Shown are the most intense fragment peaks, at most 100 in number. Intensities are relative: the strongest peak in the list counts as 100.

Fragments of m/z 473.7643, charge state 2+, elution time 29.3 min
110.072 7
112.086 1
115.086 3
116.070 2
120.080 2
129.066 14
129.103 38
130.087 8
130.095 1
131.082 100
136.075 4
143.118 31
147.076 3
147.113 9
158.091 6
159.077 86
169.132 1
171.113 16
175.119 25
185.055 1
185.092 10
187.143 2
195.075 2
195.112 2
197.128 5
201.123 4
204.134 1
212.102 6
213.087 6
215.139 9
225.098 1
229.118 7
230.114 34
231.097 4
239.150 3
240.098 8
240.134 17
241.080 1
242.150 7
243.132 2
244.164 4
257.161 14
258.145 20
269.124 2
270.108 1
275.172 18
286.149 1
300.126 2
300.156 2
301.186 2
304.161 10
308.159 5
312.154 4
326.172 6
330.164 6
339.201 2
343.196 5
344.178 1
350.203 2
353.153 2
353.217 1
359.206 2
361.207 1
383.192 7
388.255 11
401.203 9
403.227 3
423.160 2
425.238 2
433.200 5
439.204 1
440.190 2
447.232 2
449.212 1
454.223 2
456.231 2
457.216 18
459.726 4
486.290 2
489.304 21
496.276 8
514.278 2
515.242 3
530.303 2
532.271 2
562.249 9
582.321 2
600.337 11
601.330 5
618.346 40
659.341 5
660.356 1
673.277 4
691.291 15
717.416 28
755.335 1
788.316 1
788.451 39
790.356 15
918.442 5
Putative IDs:
- SAAVETLQK (0.99)
Elemental formula: C40H71N11O15
Mass error: +1.0 ppm
Matched intensity: 67%
Cleavages seen: 7 of 8
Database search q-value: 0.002
Organism: Solanum lycopersicum
Precursor neutral mass: 945.514 Da
Specificity: one end was not made by the enzyme
Stretches of unproven order: S1-A2
What each peak is: 147.113 = y1; 275.172 = y2; 388.255 = y3; 489.304 = y4; 618.346 = y5; 717.416 = y6; 788.451 = y7; 159.077 = b2; 230.114 = b3; 129.103 = y1-H2O; 130.087 = y1-NH3; 257.161 = y2-H2O; 258.145 = y2-NH3; 600.337 = y5-H2O; 350.203 = y6-H2O²⁺; 212.102 = b3-H2O; 131.082 = a2; 143.118 = int AV-CO; 171.113 = int AV; 187.143 = int TL-CO; 197.128 = int TL-H2O; 201.123 = int VE-CO; 213.087 = int ET-H2O; 215.139 = int TL; 229.118 = int VE; 231.097 = int ET; 242.150 = int LQ; 300.156 = int AVE; 312.154 = int VET-H2O; 330.164 = int VET; 343.196 = int TLQ; 401.203 = int AVET

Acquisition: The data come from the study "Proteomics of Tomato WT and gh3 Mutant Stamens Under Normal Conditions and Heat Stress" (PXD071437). In terms of species, the sample is from Solanum lycopersicum. Experimental condition: strain: Micro-Tom; material: stamens from 10 mm floral buds. The digestion used trypsin. Which instrument? Q Exactive.